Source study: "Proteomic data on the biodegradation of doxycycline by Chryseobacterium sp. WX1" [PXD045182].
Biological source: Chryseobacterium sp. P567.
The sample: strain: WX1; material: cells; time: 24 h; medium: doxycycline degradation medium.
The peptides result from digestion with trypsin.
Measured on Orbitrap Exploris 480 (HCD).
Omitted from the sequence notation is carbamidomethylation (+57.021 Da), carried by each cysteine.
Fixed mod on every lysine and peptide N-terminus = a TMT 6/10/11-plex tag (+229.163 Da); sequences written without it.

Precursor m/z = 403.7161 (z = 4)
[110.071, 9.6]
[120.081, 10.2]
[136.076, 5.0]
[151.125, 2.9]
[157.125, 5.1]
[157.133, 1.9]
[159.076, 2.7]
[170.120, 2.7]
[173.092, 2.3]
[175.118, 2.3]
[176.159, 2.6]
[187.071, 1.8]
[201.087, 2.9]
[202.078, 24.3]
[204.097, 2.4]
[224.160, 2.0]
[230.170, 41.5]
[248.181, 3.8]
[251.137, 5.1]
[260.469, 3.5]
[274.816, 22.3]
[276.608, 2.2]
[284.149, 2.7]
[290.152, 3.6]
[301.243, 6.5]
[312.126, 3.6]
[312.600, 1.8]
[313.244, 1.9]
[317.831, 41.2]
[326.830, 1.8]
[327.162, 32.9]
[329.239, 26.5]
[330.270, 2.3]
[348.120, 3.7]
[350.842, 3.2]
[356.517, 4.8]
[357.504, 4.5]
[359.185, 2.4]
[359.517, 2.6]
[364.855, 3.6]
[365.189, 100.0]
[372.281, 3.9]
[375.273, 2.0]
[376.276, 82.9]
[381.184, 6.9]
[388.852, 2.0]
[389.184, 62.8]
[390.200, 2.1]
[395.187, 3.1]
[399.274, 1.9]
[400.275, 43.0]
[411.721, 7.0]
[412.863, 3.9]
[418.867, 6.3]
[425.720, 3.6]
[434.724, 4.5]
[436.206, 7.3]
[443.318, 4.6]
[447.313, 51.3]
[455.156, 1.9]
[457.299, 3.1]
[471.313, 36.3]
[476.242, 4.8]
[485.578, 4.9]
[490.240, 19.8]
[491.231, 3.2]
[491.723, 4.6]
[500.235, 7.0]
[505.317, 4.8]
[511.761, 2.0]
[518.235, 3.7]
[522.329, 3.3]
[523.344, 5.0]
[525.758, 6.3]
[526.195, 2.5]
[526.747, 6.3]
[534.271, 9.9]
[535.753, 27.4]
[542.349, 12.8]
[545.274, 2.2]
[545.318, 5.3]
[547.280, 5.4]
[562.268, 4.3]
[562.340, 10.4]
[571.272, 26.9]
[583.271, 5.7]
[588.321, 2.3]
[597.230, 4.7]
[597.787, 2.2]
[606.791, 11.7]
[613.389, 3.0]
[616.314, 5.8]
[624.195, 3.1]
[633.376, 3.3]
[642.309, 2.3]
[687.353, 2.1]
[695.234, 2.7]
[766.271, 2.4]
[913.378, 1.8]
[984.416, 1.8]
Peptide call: VAAAAQAEADAK + a calcium ion in place of two protons (+37.947 Da) (site open) - strong
Measured neutral mass: 1610.835 Da
Annotated peaks:
159.076  int AD-28
187.071  int AD
224.160  y2^2+
230.170  cleaved tag
301.243  a1
329.239  b1
372.281  a2
376.276  y1
400.275  b2
436.206  y6^2+
443.318  a3
447.313  y2
471.313  b3
491.231  y7-18^2+
491.723  y7-17^2+
500.235  y7^2+
526.747  y8-18^2+
535.753  y8^2+
542.349  b4
545.318  y3-17
562.268  y9-18^2+
562.340  y3
571.272  y9^2+
597.787  y10-18^2+
606.791  y10^2+
613.389  b5
633.376  y4
642.309  y11^2+